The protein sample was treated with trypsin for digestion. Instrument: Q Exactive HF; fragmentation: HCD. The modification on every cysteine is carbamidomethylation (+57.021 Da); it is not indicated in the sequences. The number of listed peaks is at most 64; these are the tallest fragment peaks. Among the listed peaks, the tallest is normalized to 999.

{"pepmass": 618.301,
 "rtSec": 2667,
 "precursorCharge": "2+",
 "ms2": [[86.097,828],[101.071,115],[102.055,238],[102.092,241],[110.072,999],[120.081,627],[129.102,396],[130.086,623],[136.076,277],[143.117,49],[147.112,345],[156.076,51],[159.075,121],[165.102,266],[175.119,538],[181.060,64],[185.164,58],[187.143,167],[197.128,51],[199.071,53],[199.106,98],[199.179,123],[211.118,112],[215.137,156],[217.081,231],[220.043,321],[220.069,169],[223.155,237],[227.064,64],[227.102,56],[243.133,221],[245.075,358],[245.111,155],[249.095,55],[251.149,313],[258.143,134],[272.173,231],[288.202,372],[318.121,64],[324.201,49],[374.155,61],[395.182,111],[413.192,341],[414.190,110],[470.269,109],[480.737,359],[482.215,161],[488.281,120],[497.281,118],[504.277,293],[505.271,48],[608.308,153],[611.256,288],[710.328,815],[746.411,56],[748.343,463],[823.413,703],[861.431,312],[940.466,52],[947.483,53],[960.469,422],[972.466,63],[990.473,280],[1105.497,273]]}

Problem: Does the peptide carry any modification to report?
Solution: The answer is no.

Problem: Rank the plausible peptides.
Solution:
- FQHLVEFCR (prob. 99%)

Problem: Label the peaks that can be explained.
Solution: 175.119 (y1), 482.215 (y3), 611.256 (y4), 710.328 (y5), 823.413 (y6), 960.469 (y7), 480.737 (y7²⁺), 413.192 (b3), 318.121 (y2-NH3), 395.182 (b3-H2O), 223.155 (internal HL-CO), 251.149 (internal HL), 86.097 (imm L/I), 101.071 (imm Q), 102.055 (imm E), 110.072 (imm H), 120.081 (imm F)

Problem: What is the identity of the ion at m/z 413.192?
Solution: m/z 413.192 is assigned as b3, that is, the first 3 residues (FQH), charge 1+.

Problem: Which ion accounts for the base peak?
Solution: m/z 110.072 is due to imm H, that is, the immonium ion of histidine.

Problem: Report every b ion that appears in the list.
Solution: b3.

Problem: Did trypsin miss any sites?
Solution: There are none.